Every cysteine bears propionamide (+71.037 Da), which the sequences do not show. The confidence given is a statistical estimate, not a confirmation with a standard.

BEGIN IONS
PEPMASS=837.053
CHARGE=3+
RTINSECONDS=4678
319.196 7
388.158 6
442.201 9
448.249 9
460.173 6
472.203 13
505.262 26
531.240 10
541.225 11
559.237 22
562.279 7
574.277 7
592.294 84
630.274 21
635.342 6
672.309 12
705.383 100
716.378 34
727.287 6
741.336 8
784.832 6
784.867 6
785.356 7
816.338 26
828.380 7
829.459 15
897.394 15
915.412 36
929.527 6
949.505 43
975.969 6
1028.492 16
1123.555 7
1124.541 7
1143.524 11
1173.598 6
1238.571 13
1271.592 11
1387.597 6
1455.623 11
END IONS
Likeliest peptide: AEGSDVAN(+0.98)AVLDGADCIMLSGETAK
Confidence: fairly confident
Not ruled out: none
Molecular formula: C102H169N27O42S2; Monoisotopic mass: 2508.1360 Da; Bonds covered: 15 of 24; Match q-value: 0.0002; Observed mass: 2508.137 Da; Residues whose order the peaks leave open: A1-D5, N8-A9, G13-A14, I17-M18, T23-K25
Fragment matches: 319.196 -> y3 | 448.249 -> y4 | 460.173 -> b5 | 505.262 -> y5 | 531.240 -> a6 | 541.225 -> b6-H2O | 559.237 -> b6 | 562.279 -> y10^2 | 574.277 -> y6-H2O | 592.294 -> y6 | 630.274 -> b7 | 705.383 -> y7 | 727.287 -> b8-H2O | 741.336 -> y14^2 | 816.338 -> b9 | 897.394 -> b10-H2O | 915.412 -> b10 | 949.505 -> y9 | 975.969 -> y19^2 | 1028.492 -> b11 | 1123.555 -> y10 | 1143.524 -> b12 | 1238.571 -> y11 | 1271.592 -> b14

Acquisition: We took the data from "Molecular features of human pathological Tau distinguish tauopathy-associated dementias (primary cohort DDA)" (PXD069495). Material from Homo sapiens was analysed. Experimental condition: material: cerebral cortex; clinical group: Alzheimer disease; extract: sarkosyl-insoluble fraction. The digest was prepared with trypsin. Acquisition instrument: timsTOF Pro.